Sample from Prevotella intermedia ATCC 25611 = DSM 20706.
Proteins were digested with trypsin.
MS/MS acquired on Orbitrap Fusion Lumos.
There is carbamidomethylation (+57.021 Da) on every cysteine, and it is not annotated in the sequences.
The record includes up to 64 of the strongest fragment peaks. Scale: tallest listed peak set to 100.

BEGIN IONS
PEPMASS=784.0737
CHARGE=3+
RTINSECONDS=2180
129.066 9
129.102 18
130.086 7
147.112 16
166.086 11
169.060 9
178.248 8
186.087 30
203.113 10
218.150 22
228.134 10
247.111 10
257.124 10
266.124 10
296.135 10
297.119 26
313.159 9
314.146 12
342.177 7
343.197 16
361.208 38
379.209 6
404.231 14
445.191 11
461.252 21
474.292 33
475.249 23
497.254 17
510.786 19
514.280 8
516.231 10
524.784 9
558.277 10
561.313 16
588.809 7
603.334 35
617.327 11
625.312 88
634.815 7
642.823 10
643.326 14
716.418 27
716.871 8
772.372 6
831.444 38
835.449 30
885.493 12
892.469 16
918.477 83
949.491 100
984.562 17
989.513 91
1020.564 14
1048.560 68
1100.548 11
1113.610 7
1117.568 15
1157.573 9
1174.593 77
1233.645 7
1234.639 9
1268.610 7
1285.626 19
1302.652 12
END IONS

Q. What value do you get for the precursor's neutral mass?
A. It comes to 2349.199 Da, via (m/z − 1.00728) × 3.

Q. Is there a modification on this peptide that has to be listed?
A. Yes, the peptide carries oxidation on M2 and methylation on E20.

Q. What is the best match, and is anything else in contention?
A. VM[+15.9949]IHQPLGGVQGQASDIEIE[+14.0157]AK
Confidence: very likely, 90%
Other candidates: none

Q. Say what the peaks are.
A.
- 129.102: y1-H2O
- 130.086: y1-NH3
- 147.112: y1
- 186.087: internal-QG
- 218.150: y2
- 228.134: internal-VQ
- 247.111: b2
- 257.124: internal-GQA
- 266.124: internal-HQ
- 313.159: b5(2+)
- 314.146: internal-QGQ
- 342.177: internal-GGVQ
- 343.197: y3-H2O
- 361.208: y3
- 379.209: internal-IHQ
- 445.191: internal-SDIE
- 474.292: y4
- 475.249: b9(2+)
- 497.254: b4
- 524.784: b10(2+)
- 561.313: b5-CH4SO
- 588.809: b11(2+)
- 603.334: y5
- 617.327: b12(2+)
- 625.312: b5
- 642.823: y12-H2O(2+)
- 643.326: y12-H2O(2+) isotope
- 716.418: y6
- 716.871: b14(2+)
- 831.444: y7
- 835.449: b7
- 885.493: b9-CH4SO
- 892.469: b8
- 918.477: y8
- 949.491: b9
- 984.562: b10-CH4SO
- 989.513: y9
- 1020.564: a10
- 1048.560: b10
- 1100.548: y10-NH3
- 1117.568: y10
- 1157.573: y11-NH3
- 1174.593: y11
- 1233.645: b12
- 1234.639: b12 isotope
- 1285.626: y12-NH3
- 1302.652: y12

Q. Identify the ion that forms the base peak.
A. m/z 949.491 corresponds to b9, i.e. the first 9 residues (VMIHQPLGG), charge 1+.

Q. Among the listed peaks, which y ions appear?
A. y1, y2, y3, y4, y5, y6, y7, y8, y9, y10, y11 and y12.

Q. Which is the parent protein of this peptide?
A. ATP-dependent Clp protease proteolytic subunit (clpP, A0A2M8M9X5), residues 147 to 168.